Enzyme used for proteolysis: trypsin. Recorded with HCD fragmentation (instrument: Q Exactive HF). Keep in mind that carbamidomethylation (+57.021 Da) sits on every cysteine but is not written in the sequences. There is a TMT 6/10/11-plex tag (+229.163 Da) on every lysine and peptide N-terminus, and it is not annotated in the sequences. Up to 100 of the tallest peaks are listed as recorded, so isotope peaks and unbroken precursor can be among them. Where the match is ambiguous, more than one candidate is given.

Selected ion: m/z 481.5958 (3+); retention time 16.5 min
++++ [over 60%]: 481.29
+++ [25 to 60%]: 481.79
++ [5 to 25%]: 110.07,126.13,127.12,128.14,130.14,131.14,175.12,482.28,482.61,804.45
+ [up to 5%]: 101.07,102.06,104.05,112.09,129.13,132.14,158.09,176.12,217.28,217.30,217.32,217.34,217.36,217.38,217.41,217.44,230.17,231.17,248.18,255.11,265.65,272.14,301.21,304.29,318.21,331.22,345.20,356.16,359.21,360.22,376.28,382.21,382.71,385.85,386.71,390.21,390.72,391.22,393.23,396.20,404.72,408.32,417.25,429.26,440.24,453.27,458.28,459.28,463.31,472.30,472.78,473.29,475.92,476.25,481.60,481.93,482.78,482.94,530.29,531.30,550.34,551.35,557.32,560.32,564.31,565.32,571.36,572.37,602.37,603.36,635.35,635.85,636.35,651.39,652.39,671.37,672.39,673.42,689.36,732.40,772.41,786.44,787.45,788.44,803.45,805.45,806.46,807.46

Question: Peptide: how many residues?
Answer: Peptide length = 10 residues.

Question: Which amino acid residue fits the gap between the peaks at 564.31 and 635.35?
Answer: Delta = 71.04; match: alanine (A) (residue mass 71.04).

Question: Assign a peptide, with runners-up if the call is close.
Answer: AQQNHAFLER [secure]

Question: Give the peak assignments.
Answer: y1 175.12 | H immonium 110.07 | reporter ion 130.14 | reporter ion 127.12 | reporter ion 131.14 | reporter ion 126.13 | reporter ion 128.14 | y4 564.31 | reporter ion 129.13 | y5 635.35 | intact tag 230.17 | b4 671.37 | b2 429.26 | b5-NH3²⁺ 396.20 | R-NH3 immonium 112.09 | y1-NH3 158.09 | b5²⁺ 404.72 | y4 M+1 565.32 | y3 417.25 | prec-NH3³⁺ 475.92 | y6 772.41 | b3 557.32 | b6²⁺ 440.24 | y6²⁺ 386.71 | y1 M+1 176.12 | b1 301.21 | reporter ion M+1 132.14 | prec-NH3³⁺ M+1 476.25 | Q immonium 101.07 | intact tag M+1 231.17 | E immonium 102.06

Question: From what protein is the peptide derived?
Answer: RNA polymerase III subunit E (Polr3e, D3ZP45), residues 470 to 479.

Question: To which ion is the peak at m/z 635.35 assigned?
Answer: The ion at m/z 635.35 is y5, corresponding to the last 5 residues (AFLER), charge 1+.